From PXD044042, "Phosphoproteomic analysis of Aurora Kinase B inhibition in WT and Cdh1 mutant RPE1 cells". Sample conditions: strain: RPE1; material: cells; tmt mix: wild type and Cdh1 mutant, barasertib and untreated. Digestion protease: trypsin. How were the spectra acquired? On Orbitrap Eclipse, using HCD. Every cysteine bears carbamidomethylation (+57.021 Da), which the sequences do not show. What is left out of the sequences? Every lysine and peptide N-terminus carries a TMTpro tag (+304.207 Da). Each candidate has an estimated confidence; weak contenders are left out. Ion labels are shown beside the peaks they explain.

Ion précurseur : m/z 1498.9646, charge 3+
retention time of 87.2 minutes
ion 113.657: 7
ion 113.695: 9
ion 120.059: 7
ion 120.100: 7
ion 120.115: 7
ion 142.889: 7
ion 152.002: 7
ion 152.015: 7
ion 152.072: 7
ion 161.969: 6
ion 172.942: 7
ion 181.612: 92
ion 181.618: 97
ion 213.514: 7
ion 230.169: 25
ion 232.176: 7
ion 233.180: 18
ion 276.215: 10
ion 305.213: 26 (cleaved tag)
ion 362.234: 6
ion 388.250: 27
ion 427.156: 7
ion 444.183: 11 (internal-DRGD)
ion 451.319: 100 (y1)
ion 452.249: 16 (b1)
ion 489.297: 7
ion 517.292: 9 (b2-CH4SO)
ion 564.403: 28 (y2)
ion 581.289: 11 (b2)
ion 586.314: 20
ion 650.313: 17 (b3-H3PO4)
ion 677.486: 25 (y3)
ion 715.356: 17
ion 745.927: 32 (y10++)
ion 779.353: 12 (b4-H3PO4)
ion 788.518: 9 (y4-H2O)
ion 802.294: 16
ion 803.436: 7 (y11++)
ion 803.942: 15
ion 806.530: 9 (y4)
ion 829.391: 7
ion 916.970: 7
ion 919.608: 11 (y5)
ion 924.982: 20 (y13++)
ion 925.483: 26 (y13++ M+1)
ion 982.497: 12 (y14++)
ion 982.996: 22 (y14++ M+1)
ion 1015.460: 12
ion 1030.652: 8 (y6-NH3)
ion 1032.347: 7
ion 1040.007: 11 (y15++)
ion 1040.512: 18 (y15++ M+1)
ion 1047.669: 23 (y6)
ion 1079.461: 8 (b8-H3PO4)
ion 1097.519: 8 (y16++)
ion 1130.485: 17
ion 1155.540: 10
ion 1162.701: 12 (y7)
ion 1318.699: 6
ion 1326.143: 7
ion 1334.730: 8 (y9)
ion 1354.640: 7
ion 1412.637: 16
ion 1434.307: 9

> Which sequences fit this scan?
M[+15.9949]ES[+79.9663]EGGADDS[+79.9663]AEEGDLLDDDDNEDRGDDQLELIK (prob. 99%)

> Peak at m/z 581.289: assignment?
The peak at m/z 581.289 is the ion b2, which here means the first 2 residues (ME), charge 1+.